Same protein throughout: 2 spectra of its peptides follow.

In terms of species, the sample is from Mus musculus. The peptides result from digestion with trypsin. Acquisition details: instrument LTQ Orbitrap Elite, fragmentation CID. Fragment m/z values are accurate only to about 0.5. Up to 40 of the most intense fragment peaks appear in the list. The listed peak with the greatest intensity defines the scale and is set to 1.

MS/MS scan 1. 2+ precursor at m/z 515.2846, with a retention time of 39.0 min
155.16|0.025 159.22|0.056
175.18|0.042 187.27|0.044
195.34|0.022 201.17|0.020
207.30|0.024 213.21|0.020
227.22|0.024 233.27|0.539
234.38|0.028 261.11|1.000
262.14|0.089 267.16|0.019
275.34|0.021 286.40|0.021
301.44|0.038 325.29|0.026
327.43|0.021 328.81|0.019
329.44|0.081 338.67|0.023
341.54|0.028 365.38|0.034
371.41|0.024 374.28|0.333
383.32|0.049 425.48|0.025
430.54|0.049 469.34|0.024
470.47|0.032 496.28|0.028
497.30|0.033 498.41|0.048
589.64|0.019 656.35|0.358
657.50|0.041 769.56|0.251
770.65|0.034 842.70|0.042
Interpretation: FLLPEEPGK, fairly high
Fragment assignments: 261.11 is b2 | 233.27 is a2 | 656.35 is y6 | 374.28 is b3 | 769.56 is y7 | 187.27 is y2-NH3 | 657.50 is y6 M+1 | 301.44 is y3 | 770.65 is y7 M+1

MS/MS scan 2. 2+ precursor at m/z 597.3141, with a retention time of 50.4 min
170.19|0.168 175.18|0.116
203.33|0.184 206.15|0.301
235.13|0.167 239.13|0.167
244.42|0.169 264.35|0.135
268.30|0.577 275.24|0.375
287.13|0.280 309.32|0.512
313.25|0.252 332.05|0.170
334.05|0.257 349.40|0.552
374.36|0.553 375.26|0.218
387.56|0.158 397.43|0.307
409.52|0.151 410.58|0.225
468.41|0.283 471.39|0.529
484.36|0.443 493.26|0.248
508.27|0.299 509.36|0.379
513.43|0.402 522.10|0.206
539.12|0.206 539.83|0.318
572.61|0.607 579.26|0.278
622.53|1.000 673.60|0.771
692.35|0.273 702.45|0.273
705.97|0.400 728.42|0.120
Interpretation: [Gln->pyro-Glu]-QYVFTTPNIK, fairly high
Fragment assignments: 622.53 is b5 | 673.60 is y6 | 572.61 is y5 | 374.36 is y3 or b3 | 471.39 is y4 | 275.24 is b2 | 287.13 is y5^2

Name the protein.
Equatorin (Eqtn, Q9D9V2).

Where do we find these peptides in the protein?
QYVFTTPNIK (78-87), FLLPEEPGK (300-308).

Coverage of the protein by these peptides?
The peptides include 19 of the 337 residues of the protein (6%).